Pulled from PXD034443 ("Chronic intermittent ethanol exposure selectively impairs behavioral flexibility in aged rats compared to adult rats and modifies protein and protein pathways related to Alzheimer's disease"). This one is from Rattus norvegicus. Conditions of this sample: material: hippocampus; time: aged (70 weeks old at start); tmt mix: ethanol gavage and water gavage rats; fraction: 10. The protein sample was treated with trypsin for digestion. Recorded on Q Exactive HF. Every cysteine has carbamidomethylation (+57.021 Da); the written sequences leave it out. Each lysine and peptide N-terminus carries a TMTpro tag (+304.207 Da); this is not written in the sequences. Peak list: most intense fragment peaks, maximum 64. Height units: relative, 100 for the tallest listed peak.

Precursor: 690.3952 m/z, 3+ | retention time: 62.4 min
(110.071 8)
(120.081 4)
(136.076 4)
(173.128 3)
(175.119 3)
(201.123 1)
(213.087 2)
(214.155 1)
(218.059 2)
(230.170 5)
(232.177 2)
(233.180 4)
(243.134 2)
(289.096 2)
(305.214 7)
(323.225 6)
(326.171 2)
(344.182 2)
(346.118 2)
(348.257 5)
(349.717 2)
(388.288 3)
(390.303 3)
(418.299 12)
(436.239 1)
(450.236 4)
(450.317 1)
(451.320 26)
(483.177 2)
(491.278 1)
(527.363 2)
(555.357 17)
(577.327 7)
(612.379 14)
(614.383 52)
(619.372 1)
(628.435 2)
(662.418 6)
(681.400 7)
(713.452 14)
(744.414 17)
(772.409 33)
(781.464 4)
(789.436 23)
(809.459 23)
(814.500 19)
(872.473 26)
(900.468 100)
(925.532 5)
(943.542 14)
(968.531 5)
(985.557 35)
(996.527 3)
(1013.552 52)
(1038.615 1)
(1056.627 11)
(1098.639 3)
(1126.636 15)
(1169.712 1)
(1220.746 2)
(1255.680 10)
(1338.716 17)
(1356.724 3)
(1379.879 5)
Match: IHGCQILETVYK - firm
Elemental formula: C81[13C]14H155N19[15N]4O25S | Theoretical neutral mass: 2068.1636 Da | Precursor mass error: +0.1 ppm | Share of listed intensity explained: 81% | Bond coverage: 11 of 11 | Precursor neutral mass: 2068.164 Da | Stretches of unproven order: none
Fragment ions: 110.071 imm(H), 136.076 imm(Y), 173.128 int. TV-CO, 201.123 int. TV, 218.059 int. GC, 243.134 int. LE, 289.096 int. CQ, 305.214 cleaved tag, 326.171 int. LET-H2O, 344.182 int. LET, 346.118 int. GCQ, 390.303 a1, 418.299 b1, 451.320 y1, 483.177 int. HGCQ, 527.363 a2, 555.357 b2, 612.379 b3, 614.383 y2, 713.452 y3, 744.414 a4, 772.409 b4, 814.500 y4, 872.473 a5, 900.468 b5, 925.532 y5-H2O, 943.542 y5, 985.557 a6, 996.527 b6-NH3, 1013.552 b6, 1038.615 y6-H2O, 1056.627 y6, 1098.639 a7, 1126.636 b7, 1169.712 y7, 1255.680 b8, 1338.716 b9-H2O, 1356.724 b9